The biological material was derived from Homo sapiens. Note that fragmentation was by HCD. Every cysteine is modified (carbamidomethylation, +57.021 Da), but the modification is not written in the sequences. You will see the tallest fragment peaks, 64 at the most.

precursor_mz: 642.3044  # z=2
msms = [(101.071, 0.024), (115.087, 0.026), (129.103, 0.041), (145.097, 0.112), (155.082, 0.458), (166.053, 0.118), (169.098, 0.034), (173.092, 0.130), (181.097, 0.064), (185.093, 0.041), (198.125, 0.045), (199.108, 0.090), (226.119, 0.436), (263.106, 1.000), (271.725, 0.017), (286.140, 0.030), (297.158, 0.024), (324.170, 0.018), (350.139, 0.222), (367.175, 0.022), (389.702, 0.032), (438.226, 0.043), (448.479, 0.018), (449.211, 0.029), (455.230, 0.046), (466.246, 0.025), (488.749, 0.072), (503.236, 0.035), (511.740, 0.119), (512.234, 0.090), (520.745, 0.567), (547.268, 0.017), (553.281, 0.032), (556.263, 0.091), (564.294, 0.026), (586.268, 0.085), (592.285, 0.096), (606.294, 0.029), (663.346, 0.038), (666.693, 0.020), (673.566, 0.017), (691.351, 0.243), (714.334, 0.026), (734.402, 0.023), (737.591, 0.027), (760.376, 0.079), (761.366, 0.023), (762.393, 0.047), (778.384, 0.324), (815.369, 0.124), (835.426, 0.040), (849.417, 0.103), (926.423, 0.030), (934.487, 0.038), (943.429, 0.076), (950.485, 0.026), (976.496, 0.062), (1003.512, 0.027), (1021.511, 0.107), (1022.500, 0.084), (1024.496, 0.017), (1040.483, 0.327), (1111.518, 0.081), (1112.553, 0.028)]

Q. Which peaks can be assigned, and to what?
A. 101.071 = imm(Q) | 145.097 = a2 | 155.082 = b2-H2O | 166.053 = y1 | 169.098 = internal-AP | 173.092 = b2 | 185.093 = internal-SP | 199.108 = y2-CH4SO | 226.119 = b3-H2O | 263.106 = y2 | 286.140 = y3-CH4SO | 297.158 = internal-APQ | 350.139 = y3 | 367.175 = internal-TQH | 449.211 = y4 | 488.749 = y9-CH4SO++ | 511.740 = y9-H2O++ | 512.234 = y9-NH3++ | 520.745 = y9++ | 556.263 = y10++ | 586.268 = y5 | 592.285 = internal-PQTQH | 691.351 = internal-PQTQHV | 815.369 = y7 | 943.429 = y8 | 1021.511 = b10 | 1040.483 = y9 | 1111.518 = y10

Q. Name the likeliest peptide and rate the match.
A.
#1 ATAPQTQHVSPM[Oxidation], 99%

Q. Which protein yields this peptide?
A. Elongation factor 1-delta (EEF1D, P29692), residues 124 to 135.

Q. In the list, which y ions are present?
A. y1, y2, y3, y4, y5, y7, y8, y9 and y10.